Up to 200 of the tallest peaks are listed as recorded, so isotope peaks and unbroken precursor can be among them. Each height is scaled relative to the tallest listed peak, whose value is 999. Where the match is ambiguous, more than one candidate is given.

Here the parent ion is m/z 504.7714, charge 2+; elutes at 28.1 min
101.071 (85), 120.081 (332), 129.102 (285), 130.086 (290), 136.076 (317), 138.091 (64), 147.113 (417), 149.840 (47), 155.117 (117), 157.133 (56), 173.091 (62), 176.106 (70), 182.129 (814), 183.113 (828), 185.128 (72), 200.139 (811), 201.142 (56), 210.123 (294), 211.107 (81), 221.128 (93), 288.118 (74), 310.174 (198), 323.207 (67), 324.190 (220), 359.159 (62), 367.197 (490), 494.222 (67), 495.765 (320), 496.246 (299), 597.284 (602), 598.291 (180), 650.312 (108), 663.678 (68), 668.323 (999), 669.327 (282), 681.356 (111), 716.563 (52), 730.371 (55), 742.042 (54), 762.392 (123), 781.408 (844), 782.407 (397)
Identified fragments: 147.113 -> y1 +K, 310.174 -> y2 +Y, 367.197 -> y3 +G, 597.284 -> y5 +TE, 668.323 -> y6 +A, 781.408 -> y7 +L, 129.102 -> y1-H2O, 130.086 -> y1-NH3, 650.312 -> y6-H2O, 210.123 -> b2-H2O, 211.107 -> b2-NH3, 323.207 -> b3-H2O, 324.190 -> b3-NH3, 681.356 -> b7-H2O, 101.071 -> a1, 200.139 -> a2, 495.765 -> precursor-H2O++, 157.133 -> internal LA-CO, 173.091 -> internal AT, 185.128 -> internal LA, 288.118 -> internal TEG, 136.076 -> immonium Y, 201.142 -> a2 isotope, 598.291 -> y5 isotope, 669.327 -> y6 isotope, 782.407 -> y7 isotope
Rank 1: QVLATEGYK (very high)
PTMs: none
Calculated monoisotopic mass: 1007.5288 Da
Error: -0.5 ppm
Intensity explained: 71%
Bond coverage: 6 of 8
Protein's organism: Bacillus amyloliquefaciens
Precursor neutral mass: 1007.528 Da
Specificity: one end was not made by the enzyme

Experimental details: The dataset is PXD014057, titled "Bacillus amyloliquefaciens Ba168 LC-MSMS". The sample was sourced from Bacillus amyloliquefaciens. Conditions of this sample: strain: Ba168 (CGMCC 6462); material: culture supernatant proteins; medium: inorganic nitrogen medium (glucose, ammonium sulfate); time: 72 h; extract: ammonium sulfate precipitate, tryptic digest. Cleavage enzyme: trypsin. The measurements were made on Q Exactive.